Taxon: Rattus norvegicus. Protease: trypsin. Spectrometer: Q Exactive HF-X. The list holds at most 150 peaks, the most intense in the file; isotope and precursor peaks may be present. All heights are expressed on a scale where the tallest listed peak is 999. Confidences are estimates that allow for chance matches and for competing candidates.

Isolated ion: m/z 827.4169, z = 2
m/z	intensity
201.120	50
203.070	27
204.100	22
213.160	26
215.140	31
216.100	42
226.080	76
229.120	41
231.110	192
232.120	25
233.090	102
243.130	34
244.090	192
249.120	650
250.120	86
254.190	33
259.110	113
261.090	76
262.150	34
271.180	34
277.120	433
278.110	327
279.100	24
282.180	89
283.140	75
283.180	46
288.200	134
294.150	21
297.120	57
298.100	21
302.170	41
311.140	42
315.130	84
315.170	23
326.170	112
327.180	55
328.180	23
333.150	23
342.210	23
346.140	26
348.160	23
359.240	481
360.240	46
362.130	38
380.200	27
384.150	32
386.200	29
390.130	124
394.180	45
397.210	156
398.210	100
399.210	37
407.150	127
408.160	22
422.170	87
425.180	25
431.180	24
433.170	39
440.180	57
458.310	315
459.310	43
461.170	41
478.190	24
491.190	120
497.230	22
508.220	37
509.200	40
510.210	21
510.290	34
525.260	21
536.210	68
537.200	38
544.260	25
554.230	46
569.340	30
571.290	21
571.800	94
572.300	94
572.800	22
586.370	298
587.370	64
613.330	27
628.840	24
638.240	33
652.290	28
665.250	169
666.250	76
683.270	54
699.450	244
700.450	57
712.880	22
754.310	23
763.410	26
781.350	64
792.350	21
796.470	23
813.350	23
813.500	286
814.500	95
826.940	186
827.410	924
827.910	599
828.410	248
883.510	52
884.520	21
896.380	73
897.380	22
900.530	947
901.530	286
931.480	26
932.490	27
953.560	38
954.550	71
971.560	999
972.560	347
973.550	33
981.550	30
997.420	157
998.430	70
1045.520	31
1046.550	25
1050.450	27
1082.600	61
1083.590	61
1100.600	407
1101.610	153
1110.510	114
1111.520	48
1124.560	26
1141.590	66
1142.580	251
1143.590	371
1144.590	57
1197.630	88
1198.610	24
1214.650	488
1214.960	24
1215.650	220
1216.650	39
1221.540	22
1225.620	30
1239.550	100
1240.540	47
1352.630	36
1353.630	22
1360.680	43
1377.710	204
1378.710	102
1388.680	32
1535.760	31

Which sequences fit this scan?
{"EFYNEASNLQVAIR": "99%"}

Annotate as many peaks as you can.
288.200: y2, 359.240: y3, 458.310: y4, 586.370: y5, 699.450: y6, 813.500: y7, 900.530: y8, 971.560: y9, 1100.600: y10, 1214.650: y11, 1377.710: y12, 277.120: b2, 440.180: b3, 554.230: b4, 683.270: b5, 754.310: b6, 271.180: y2-NH3, 342.210: y3-NH3, 569.340: y5-NH3, 796.470: y7-NH3, 883.510: y8-NH3, 953.560: y9-H2O, 954.550: y9-NH3, 1082.600: y10-H2O, 1083.590: y10-NH3, 1197.630: y11-NH3, 1360.680: y12-NH3, 259.110: b2-H2O, 422.170: b3-H2O, 536.210: b4-H2O, 537.200: b4-NH3, 665.250: b5-H2O, 1050.450: b9-H2O, 249.120: a2, 297.120: internal NEA-H2O, 311.140: internal FY, 315.130: internal NEA, 425.180: internal FYN, 478.190: internal YNEA, 360.240: y3 13C, 459.310: y4 13C, 587.370: y5 13C, 666.250: b5-H2O 13C, 700.450: y6 13C, 814.500: y7 13C, 884.520: y8-NH3 13C, 901.530: y8 13C, 972.560: y9 13C, 1101.610: y10 13C, 1215.650: y11 13C, 1216.650: y11 13C2, 1378.710: y12 13C

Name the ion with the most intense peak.
The peak at m/z 971.560 is assigned to y9, which represents the last 9 residues (ASNLQVAIR), charge 1+.

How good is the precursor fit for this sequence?
The m/z calculates to 827.4152, so the error is +2.1 ppm.

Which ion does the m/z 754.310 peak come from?
Peak m/z 754.310 -> b6: the first 6 residues (EFYNEA), charge 1+.

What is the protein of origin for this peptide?
NADH dehydrogenase [ubiquinone] flavoprotein 1, mitochondrial (Ndufv1, A0A8I6ALF5), residues 161 to 174.